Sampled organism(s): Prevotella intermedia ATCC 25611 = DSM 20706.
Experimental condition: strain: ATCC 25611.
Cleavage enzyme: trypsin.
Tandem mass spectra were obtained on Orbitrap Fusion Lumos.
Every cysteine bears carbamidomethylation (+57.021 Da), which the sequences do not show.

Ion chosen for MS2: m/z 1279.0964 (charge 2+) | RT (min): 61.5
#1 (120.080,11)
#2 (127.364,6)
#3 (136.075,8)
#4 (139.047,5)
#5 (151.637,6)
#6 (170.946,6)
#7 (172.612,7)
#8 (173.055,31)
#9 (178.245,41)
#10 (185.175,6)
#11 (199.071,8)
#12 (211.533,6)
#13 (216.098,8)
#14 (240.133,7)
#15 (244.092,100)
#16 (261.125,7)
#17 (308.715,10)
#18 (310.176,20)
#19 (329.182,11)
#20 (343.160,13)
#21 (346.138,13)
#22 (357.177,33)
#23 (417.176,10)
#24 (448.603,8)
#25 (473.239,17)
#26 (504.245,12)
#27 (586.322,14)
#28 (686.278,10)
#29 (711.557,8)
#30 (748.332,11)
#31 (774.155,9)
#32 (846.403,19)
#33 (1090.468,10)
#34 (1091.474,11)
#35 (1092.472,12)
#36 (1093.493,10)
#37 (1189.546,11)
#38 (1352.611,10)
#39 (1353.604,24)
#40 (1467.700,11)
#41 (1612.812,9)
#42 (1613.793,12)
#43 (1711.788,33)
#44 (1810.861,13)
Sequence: DGAVFNGAVGSTLYVDEM[Oxidation]ELYYK 90%
Mods: oxidation on M18
Formula: C115H169N25O39S
Error: +2.0 ppm
Backbone bonds with an ion: 6 of 22
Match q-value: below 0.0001
Protein: Putative carbohydrate metabolism domain-containing protein (CTM53_10580, A0AAJ3VED9)
Residues: 349-371
Assigned peaks:
* 310.176 = y2
* 473.239 = y3
* 586.322 = y4
* 173.055 = b2
* 244.092 = b3
* 343.160 = b4
* 216.098 = a3
* 120.080 = immonium F
* 136.075 = immonium Y